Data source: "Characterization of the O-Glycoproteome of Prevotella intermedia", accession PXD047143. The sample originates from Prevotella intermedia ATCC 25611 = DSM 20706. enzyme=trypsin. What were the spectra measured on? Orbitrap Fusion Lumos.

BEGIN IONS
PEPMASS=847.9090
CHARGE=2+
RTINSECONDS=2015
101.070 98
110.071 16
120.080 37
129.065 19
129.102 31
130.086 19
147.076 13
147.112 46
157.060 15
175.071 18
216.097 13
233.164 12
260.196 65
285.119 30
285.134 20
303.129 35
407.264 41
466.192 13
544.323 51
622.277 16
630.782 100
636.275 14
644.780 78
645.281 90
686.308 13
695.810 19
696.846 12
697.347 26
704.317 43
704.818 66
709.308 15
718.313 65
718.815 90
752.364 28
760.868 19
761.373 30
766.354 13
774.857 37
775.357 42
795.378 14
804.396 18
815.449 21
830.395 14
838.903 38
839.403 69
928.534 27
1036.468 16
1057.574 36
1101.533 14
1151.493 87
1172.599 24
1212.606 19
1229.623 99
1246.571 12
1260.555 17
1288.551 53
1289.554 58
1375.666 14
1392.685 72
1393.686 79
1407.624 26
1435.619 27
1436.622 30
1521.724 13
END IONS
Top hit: SSQYGDELRDHFLK [confident]
Mods: none | Mass error: -1.5 ppm | Intensity explained: 82% | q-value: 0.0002 | Measured neutral mass: 1693.803 Da | Termini: one end was not made by the enzyme | Residues whose order the peaks leave open: none
Peak assignments: 101.070 imm. Q; 110.071 imm. H; 120.080 imm. F; 129.102 y1-H2O; 130.086 y1-NH3; 147.076 a2; 147.112 y1; 157.060 b2-H2O; 175.071 b2; 216.097 int SQ; 260.196 y2; 285.119 b3-H2O; 285.134 int HF; 303.129 b3; 407.264 y3; 466.192 b4; 544.323 y4; 644.780 b11^2+; 645.281 b11^2+ isotope; 696.846 y11^2+; 709.308 b12-H2O^2+; 718.313 b12^2+; 718.815 b12^2+ isotope; 752.364 y12-NH3^2+; 760.868 y12^2+; 761.373 y12^2+ isotope; 774.857 b13^2+; 775.357 b13^2+ isotope; 804.396 y13^2+; 815.449 y6; 838.903 parent-H2O^2+; 839.403 parent-H2O^2+ isotope; 928.534 y7; 1036.468 b9; 1057.574 y8; 1151.493 b10; 1172.599 y9; 1212.606 y10-NH3; 1229.623 y10; 1260.555 a11; 1288.551 b11; 1289.554 b11 isotope; 1375.666 y11-NH3; 1392.685 y11; 1393.686 y11 isotope; 1407.624 a12; 1435.619 b12; 1436.622 b12 isotope